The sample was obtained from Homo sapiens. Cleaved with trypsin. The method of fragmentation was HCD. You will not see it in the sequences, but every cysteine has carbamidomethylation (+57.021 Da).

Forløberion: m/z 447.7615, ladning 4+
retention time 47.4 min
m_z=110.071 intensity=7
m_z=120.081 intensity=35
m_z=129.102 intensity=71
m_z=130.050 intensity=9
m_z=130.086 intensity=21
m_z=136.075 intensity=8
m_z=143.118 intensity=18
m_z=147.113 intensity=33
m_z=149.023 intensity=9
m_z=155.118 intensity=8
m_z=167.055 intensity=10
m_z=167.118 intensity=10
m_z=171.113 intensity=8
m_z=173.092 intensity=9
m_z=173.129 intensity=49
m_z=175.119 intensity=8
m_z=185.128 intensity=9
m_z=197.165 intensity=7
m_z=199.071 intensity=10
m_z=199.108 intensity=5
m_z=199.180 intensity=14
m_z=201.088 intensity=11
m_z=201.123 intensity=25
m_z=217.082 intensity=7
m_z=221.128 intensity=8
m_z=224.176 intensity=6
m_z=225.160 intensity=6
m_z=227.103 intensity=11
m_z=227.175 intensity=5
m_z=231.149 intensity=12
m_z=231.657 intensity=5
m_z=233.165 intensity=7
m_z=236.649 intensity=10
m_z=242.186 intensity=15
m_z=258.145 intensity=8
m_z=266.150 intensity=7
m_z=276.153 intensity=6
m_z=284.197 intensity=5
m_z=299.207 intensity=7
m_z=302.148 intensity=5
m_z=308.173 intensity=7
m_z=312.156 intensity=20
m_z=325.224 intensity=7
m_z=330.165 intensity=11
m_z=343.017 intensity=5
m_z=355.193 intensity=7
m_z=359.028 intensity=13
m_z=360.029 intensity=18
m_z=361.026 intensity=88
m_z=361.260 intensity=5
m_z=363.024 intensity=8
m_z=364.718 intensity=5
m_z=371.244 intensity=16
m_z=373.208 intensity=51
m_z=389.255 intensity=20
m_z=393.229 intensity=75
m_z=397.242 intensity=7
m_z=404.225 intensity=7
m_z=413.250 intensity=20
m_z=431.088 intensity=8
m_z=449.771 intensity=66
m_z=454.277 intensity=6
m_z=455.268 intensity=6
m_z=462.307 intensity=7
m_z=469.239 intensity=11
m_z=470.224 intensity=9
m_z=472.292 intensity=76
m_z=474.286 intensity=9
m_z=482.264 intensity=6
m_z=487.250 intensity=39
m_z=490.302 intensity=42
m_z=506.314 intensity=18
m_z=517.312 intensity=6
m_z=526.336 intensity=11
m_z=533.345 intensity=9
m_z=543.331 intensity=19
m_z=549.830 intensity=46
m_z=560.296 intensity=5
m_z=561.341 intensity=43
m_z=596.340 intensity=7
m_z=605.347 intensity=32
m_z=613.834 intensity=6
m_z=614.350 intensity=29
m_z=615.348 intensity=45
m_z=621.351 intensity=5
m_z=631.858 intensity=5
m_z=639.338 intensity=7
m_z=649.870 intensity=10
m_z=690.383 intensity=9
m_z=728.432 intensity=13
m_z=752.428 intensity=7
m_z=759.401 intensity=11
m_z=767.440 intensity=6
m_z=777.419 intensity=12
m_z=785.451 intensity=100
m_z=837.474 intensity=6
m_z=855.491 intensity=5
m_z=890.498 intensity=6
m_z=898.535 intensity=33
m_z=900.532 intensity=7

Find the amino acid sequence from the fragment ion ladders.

The precursor's neutral mass is 1787.017 Da, given m/z 447.7615 and charge 4+.

From a start of water plus a proton (19.018), the y ions read from the C-terminal end:
y1 147.113: +128.095 = K
y2 276.153: +129.040 = E
y3 373.208: +97.055 = P
y4 487.250: +114.042 = N
y5 615.348: +128.098 = K
y6 728.432: +113.084 = L/I
y7 785.451: +57.019 = G
y8 898.535: +113.084 = L/I
Mass difference, last y ion to MH+: 889.49 = a stretch that the mass alone does not identify

b series, read from the N-terminus, beginning at a proton (1.007):
b2 242.186: +241.179 = a gap consistent with K + L/I
b3 389.255: +147.069 = F
b4 490.302: +101.047 = T
b5 561.341: +71.039 = A
b6 690.383: +129.042 = E
b7 777.419: +87.036 = S
b8 890.498: +113.079 = L/I

Combined: [241.179]FTAESLLGLKNPEK. These steps give only the mass of each gap. Mass does not tell L from I, so L stands for either.

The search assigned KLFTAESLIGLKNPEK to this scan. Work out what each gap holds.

241.179: KL, 241.179 by calculation
Whole peptide: calculated 1787.019 Da, measured 1787.017.

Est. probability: 99%
Identified fragments: 785.451 (y(7)); 472.292 (b(4)-H2O); 393.229 (y(7)(2+)); 129.102 (y(1)-H2O); 449.771 (y(8)(2+)); 373.208 (y(3)); 173.129 (internal-SL-CO); 549.830 (y(10)(2+)); 615.348 (y(5)); 561.341 (b(5)); 490.302 (b(4)); 487.250 (y(4)); 120.081 (immonium F); 898.535 (y(8)); 147.113 (y(1)); 605.347 (y(11)-H2O(2+)); 614.350 (y(11)(2+)); 201.123 (internal-SL); 130.086 (y(1)-NH3); 389.255 (b(3)); 312.156 (internal-ESL-H2O); 413.250 (internal-GLKN); 543.331 (b(5)-H2O); 143.118 (internal-IG-CO); 506.314 (y(9)(2+)); 371.244 (b(3)-H2O); 242.186 (b(2)); 199.180 (internal-LI-CO); 728.432 (y(6)); 777.419 (b(7)); 227.103 (internal-PE); 330.165 (internal-ESL); 469.239 (y(4)-H2O); 759.401 (b(7)-H2O); 201.088 (internal-AE); 199.071 (internal-ES-H2O); 649.870 (y(12)(2+)); 236.649 (b(4)-H2O(2+)); 690.383 (b(6)); 173.092 (internal-TA); 533.345 (a(5)); 470.224 (y(4)-NH3); 171.113 (internal-IG); 258.145 (y(2)-H2O); 299.207 (internal-GLK); 355.193 (y(3)-H2O); 217.082 (internal-ES); 462.307 (a(4)); 308.173 (y(5)(2+)); 276.153 (y(2)); 890.498 (b(8)); 224.176 (b(2)-H2O); 225.160 (b(2)-NH3); 767.440 (y(7)-H2O); 361.260 (a(3)); 227.175 (internal-LI); 199.108 (internal-PE-CO); 284.197 (internal-LIG); 364.718 (y(6)(2+))